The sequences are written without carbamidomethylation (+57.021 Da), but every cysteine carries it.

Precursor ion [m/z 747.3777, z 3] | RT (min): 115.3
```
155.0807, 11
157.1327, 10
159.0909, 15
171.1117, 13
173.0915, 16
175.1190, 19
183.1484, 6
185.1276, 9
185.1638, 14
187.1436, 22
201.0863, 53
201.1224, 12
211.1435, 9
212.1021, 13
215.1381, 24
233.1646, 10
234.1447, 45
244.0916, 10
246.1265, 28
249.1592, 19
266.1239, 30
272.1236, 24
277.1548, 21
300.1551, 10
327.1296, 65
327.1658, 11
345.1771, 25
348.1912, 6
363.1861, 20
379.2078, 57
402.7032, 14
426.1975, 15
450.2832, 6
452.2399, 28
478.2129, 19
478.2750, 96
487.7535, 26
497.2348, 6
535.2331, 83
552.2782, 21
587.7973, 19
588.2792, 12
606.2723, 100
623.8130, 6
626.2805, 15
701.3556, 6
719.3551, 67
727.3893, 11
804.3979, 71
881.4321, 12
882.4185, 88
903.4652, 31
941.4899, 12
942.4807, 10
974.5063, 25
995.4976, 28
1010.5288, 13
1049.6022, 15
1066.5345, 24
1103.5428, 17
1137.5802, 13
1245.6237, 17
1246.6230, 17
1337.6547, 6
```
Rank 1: GAHLVPNDVAEAALYLAGDESK (prob. 0.99)
Mods: none | Theoretical neutral mass: 2239.1121 Da | Precursor mass error: -0.4 ppm | Intensity explained: 82% | Cleavages seen: 16 of 21 | Order not fixed by the main ion series: G1-H3, P6-D8, S21-K22
Assigned peaks: 234.1447 is y2 +SK | 363.1861 is y3 +E | 478.2129 is y4 +D | 535.2331 is y5 +G | 606.2723 is y6 +A | 719.3551 is y7 +L | 882.4185 is y8 +Y | 995.4976 is y9 +L | 1066.5345 is y10 +A | 1137.5802 is y11 +A | 1337.6547 is y13 +AE | 266.1239 is b3 +GAH | 379.2078 is b4 +L | 478.2750 is b5 +V | 804.3979 is b8 +PND | 402.7032 is b8²⁺ | 903.4652 is b9 +V | 452.2399 is b9²⁺ | 974.5063 is b10 +A | 487.7535 is b10²⁺ | 1103.5428 is b11 +E | 552.2782 is b11²⁺ | 587.7973 is b12²⁺ +A | 1245.6237 is b13 +A | 345.1771 is y3-H2O | 173.0915 is y3-H2O²⁺ | 450.2832 is a5 | 157.1327 is internal-AL-CO | 171.1117 is internal-VA | 185.1276 is internal-AL | 201.0863 is internal-AE | 212.1021 is internal-PN | 244.0916 is internal-AGD | 249.1592 is internal-LY-CO | 272.1236 is internal-AEA | 277.1548 is internal-LY | 300.1551 is internal-VAE | 327.1296 is internal-PND | 348.1912 is internal-ALY | 426.1975 is internal-VPND | 497.2348 is internal-PNDVA | 626.2805 is internal-PNDVAE | 1246.6230 is b13+i

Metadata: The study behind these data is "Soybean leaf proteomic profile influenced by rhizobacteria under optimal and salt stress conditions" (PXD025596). Sample: Glycine max. Experimental condition: material: leaf; setting: growth chamber, vermiculite; time: 28 days after planting. The enzyme used for digestion was trypsin. Run on Q Exactive HF.